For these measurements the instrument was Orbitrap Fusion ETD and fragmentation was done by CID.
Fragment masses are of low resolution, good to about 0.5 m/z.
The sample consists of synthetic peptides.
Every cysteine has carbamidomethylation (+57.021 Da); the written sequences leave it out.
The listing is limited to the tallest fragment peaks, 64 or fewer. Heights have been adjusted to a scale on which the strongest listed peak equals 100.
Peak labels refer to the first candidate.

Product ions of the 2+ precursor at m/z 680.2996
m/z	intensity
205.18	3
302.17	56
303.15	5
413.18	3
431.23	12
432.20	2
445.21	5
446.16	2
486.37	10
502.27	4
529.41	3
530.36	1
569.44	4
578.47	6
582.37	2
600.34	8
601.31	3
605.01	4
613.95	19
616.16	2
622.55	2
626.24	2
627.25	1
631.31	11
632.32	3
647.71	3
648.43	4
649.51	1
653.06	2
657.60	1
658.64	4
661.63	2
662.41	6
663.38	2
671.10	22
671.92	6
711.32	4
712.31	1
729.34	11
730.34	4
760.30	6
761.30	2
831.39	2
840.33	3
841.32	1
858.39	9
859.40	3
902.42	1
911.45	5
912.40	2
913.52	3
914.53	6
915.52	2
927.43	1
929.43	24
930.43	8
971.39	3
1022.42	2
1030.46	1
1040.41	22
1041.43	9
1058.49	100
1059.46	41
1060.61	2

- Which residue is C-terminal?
  Aspartate, i.e. D.

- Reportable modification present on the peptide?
  None to report.

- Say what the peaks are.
  y2+: 205.18
y4+: 431.23
y5+: 502.27
y6+: 631.31
y7+: 760.30
b5+: 529.41
b6+: 600.34
b7+: 729.34
b8+: 858.39
b9+: 929.43
b10+: 1058.49
b12++: 613.95
y4-H2O+: 413.18
b7-H2O+: 711.32
b8-H2O+: 840.33
b9-H2O+: 911.45
b10-H2O+: 1040.41
y3+ or a3+: 302.17
precursor-H2O++: 671.10
y4+ iso1: 432.20
b6+ iso1: 601.31
y6+ iso1: 632.32
b7+ iso1: 730.34
y7+ iso1: 761.30
b8+ iso1: 859.40
b9+ iso1: 930.43
b10+ iso1: 1059.46

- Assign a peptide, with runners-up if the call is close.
  1. EAEKAAEEAEPAD (99%)

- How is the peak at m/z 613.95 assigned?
  Ion b12++ is the peak at m/z 613.95: the first 12 residues (EAEKAAEEAEPA), charge 2+.

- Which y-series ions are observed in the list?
  y2, y4, y5, y6 and y7.

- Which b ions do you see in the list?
  b5, b6, b7, b8, b9, b10 and b12.